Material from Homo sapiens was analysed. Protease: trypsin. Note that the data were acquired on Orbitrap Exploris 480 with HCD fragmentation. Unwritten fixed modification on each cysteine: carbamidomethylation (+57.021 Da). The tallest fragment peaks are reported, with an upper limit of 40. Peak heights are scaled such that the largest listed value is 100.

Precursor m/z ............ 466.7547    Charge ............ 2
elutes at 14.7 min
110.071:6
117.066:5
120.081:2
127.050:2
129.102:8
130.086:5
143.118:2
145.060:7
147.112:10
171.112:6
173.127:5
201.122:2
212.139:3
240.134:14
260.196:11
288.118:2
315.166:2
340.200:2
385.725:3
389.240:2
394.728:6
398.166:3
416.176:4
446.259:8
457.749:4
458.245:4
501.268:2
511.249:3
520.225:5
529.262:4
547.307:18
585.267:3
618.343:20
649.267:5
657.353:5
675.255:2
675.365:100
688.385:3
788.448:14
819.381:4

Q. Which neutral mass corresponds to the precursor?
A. The value is 931.495 Da, the product of (m/z − 1.00728) and 2.

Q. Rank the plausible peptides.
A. GSLGATGEIK (confidence 99%)

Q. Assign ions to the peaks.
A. 147.112 = y1 | 260.196 = y2 | 389.240 = y3 | 446.259 = y4 | 547.307 = y5 | 618.343 = y6 | 675.365 = y7 | 788.448 = y8 | 394.728 = y8^2 | 145.060 = b2 | 315.166 = b4 | 129.102 = y1-18 | 130.086 = y1-17 | 657.353 = y7-18 | 385.725 = y8-18^2 | 127.050 = b2-18 | 240.134 = b3-18 | 117.066 = a2 | 457.749 = parent-18^2 | 458.245 = parent-17^2 | 143.118 = internal LG-28 | 171.112 = internal LG | 173.127 = internal SL-28 | 201.122 = internal SL | 288.118 = internal TGE